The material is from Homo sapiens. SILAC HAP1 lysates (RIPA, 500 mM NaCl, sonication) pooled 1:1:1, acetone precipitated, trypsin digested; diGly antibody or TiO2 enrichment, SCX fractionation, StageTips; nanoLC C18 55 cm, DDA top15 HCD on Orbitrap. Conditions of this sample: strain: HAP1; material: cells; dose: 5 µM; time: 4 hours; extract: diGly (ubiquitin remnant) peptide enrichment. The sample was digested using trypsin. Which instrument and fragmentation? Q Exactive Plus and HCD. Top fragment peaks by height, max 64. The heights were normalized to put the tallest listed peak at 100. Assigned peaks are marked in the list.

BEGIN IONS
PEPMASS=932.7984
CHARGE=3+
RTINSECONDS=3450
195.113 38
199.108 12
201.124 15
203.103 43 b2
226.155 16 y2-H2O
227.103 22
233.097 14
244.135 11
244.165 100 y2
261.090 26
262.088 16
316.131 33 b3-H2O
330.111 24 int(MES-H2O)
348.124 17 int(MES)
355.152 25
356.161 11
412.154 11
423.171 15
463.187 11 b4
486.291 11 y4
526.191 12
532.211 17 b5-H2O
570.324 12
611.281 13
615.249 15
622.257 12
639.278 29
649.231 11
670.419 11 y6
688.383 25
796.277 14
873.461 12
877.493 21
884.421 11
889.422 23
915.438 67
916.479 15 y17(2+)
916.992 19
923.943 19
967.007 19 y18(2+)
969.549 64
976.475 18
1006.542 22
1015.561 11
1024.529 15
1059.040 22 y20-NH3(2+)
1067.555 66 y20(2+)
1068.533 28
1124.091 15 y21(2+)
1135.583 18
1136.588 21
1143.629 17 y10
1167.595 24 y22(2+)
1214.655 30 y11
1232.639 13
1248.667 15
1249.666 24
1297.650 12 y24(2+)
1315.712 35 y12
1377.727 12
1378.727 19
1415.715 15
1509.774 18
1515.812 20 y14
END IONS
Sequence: TTMESISNTSTQSLTAETKDIALEPK
Certainty: almost certain, 99%
Mods: none
Molecular formula: C116H198N30O47S
Theoretical neutral mass: 2795.3746 Da
Precursor mass error: -0.5 ppm
Intensity explained: 40%
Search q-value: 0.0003
Protein: TATA element modulatory factor (TMF1, P82094)
Species: Homo sapiens
Precursor neutral mass: 2795.373 Da